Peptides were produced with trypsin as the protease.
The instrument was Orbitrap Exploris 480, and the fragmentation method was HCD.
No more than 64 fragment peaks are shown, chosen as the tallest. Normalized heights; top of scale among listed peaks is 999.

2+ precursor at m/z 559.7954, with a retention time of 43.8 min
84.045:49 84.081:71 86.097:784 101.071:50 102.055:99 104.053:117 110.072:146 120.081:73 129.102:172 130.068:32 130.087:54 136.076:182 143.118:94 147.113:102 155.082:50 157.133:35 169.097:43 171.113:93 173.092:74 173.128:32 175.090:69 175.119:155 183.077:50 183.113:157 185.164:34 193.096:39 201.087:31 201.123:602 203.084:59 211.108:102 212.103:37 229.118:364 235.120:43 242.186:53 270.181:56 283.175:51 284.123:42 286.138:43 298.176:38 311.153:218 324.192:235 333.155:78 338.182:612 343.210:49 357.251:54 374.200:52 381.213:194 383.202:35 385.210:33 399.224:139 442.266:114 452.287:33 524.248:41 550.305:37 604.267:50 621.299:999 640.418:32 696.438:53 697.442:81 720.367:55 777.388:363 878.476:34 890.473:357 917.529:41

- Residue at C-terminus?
  Arginine (R).

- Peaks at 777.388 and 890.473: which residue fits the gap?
  The two peaks differ by 113.085; this matches leucine or isoleucine (L/I), residue mass 113.084.

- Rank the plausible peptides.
  - EVLGVPADYR, 99%

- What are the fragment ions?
  621.30 [y5]; 86.10 [immonium L/I]; 338.18 [y2]; 201.12 [a2]; 229.12 [b2]; 777.39 [y7]; 890.47 [y8]; 324.19 [b3-H2O]; 311.15 [y5²⁺]; 381.21 [b4-H2O]; 136.08 [immonium Y]; 175.12 [y1]; 399.22 [b4]; 211.11 [b2-H2O]; 102.06 [a1]; 143.12 [internal LG-CO]; 171.11 [internal LG]; 270.18 [internal VLG]; 720.37 [y6]; 604.27 [y5-NH3]; 84.05 [immonium E-H2O]; 169.10 [internal PA]; 284.12 [internal PAD]; 524.25 [y4]

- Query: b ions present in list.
  b2 and b4.

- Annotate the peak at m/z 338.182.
  m/z 338.182 is y2: the last 2 residues (YR), charge 1+.

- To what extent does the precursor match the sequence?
  The theoretical value, m/z 559.7957, yields a relative error of -0.5 ppm.